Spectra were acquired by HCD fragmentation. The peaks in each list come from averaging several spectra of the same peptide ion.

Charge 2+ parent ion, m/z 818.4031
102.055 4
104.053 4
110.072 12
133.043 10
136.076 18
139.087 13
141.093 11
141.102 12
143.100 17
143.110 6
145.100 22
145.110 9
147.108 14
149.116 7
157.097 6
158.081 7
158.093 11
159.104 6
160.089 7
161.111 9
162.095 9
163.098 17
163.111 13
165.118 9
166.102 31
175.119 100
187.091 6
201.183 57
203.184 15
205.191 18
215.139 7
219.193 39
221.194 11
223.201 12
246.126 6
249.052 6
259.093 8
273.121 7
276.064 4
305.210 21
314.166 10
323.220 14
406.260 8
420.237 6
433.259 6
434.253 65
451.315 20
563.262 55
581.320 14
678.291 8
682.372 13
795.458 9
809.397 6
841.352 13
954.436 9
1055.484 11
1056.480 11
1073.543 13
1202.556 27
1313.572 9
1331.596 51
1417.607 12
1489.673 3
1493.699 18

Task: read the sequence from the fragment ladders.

Precursor at m/z 818.4031 and 2+, hence neutral mass 1634.792 Da.

y ions: C-terminus first, starting mass water plus a proton (19.018):
y1 175.119: +156.101 = R
y? 563.262: +388.143 = a gap (residues unknown)
y? 678.291: +115.029 = D
y? 841.352: +163.061 = Y
y? 954.436: +113.084 = L/I
y? 1055.484: +101.048 = T
y? 1202.556: +147.072 = F
Delta (MH+ - last y): 433.24 = E with the terminal +304.21

b ions in order from the N-terminus, measured from a proton (1.007):
b1 434.253: +433.246 = E with the terminal +304.21
b2 581.320: +147.067 = F
b3 682.372: +101.052 = T
b4 795.458: +113.086 = L/I
b6 1073.543: +278.085 = a gap consistent with D + Y, or M + M(+15.99)

Reading, N- to C-terminus: (+304.21)-EFTLYD[gap 388.143]R (unresolved stretches are given as masses). Mass does not tell L from I, so L stands for either.

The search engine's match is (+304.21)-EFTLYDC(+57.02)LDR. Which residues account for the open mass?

The gap of 388.143 is C(+57.02)LD, calculated 388.142.
Total: 1634.792 Da calculated, 1634.792 Da from the precursor.

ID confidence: 0.99
Peak identities:
- 102.055: immonium E
- 133.043: immonium C(cam)
- 136.076: immonium Y
- 158.093: y1-NH3
- 175.119: y1
- 273.121: y2-NH3
- 305.210: intact tag
- 406.260: a1
- 434.253: b1
- 563.262: y4
- 581.320: b2
- 678.291: y5
- 682.372: b3
- 795.458: b4
- 809.397: p-H2O++
- 841.352: y6
- 954.436: y7
- 1055.484: y8
- 1056.480: y8 13C
- 1073.543: b6
- 1202.556: y9